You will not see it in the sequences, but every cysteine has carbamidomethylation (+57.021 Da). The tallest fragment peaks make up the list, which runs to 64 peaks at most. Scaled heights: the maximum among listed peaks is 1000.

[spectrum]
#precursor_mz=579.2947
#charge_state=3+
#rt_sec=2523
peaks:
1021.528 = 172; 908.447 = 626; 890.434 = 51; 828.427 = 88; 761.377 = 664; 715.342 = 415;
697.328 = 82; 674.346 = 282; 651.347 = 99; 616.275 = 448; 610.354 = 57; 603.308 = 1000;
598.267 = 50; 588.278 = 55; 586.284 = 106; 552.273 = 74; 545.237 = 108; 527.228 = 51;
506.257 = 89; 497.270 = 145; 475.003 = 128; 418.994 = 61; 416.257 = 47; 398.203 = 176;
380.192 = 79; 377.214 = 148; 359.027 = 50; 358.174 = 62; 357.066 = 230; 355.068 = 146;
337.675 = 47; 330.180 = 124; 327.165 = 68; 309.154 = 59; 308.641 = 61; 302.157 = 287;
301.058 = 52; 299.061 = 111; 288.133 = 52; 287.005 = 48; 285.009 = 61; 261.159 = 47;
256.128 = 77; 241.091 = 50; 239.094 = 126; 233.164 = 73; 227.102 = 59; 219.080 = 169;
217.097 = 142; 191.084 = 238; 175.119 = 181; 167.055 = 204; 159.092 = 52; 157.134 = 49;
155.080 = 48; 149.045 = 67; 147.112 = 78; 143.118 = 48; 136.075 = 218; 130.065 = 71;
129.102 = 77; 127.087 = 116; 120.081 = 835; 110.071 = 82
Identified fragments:
175.119: y1+
377.214: y3+
506.257: y4+
603.308: y5+
302.157: y5++
674.346: y6+
337.675: y6++
761.377: y7+
908.447: y8+
1021.528: y9+
219.080: b2+
545.237: b6+
616.275: b7+
715.342: b8+
828.427: b9+
586.284: y5-NH3+
890.434: y8-H2O+
155.080: b2-CH4SO+
527.228: b6-H2O+
552.273: b7-CH4SO+
598.267: b7-H2O+
651.347: b8-CH4SO+
697.328: b8-H2O+
191.084: a2+
588.278: a7+
227.102: internal PE
233.164: internal IF-CO
256.128: internal PAS
261.159: internal IF
327.165: internal APAS
398.203: internal PASAA
497.270: internal PASAAV
120.081: immonium F
Best candidate: M[Oxidation]APASAAVIFSAPETTR [firm]
Elemental formula: C75H122N20O25S | Matched intensity: 72% | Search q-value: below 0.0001 | Neutral mass: 1734.862 Da | Order taken from the database: M1-A2, P3-A6

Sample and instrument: The peptides result from digestion with trypsin. Spectra were recorded on Q Exactive using HCD fragmentation.